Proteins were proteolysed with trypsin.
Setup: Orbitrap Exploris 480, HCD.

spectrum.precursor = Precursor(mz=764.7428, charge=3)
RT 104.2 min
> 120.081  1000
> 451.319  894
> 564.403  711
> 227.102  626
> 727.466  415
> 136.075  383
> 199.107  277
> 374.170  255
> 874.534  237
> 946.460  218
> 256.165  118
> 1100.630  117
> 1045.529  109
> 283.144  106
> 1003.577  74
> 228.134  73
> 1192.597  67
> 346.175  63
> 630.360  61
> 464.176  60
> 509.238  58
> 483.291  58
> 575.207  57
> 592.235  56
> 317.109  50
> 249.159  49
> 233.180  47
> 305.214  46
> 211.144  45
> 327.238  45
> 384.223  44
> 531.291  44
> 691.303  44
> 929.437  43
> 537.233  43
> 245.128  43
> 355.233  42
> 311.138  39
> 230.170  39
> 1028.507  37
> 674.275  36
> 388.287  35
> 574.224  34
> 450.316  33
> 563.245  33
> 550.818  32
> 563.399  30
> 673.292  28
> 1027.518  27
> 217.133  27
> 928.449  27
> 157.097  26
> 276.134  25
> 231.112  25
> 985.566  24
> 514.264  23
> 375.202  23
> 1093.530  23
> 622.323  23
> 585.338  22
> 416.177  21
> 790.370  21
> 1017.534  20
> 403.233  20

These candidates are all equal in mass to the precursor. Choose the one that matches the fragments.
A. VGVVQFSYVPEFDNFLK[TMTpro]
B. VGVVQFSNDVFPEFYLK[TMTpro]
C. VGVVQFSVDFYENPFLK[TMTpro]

Select B (VGVVQFSNDVFPEFYLK[TMTpro]).

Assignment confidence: 99%
Peaks accounted for: 120.081 F immonium | 451.319 y1 | 564.403 y2 | 227.102 internal-PE | 727.466 y3 | 136.075 Y immonium | 199.107 internal-PE-CO | 374.170 internal-FPE | 874.534 y4 | 946.460 b9 | 256.165 b3 | 1100.630 y6 | 1045.529 b10 | 283.144 internal-FY-CO | 1003.577 y5 | 228.134 internal-VQ | 1192.597 b11 | 630.360 b6 | 464.176 internal-FSND | 483.291 b5 | 317.109 internal-SND | 305.214 intact tag | 327.238 a4 | 384.223 internal-GVVQ | 929.437 b9-NH3 | 537.233 internal-PEFY | 245.128 internal-FP | 355.233 b4 | 311.138 internal-FY | 1028.507 b10-NH3 | 550.818 y6^2+ | 1027.518 b10-H2O | 217.133 internal-FP-CO | 928.449 b9-H2O | 157.097 b2 | 276.134 internal-QF | 985.566 y5-H2O | 375.202 internal-VQF | 416.177 internal-SNDV | 1017.534 a10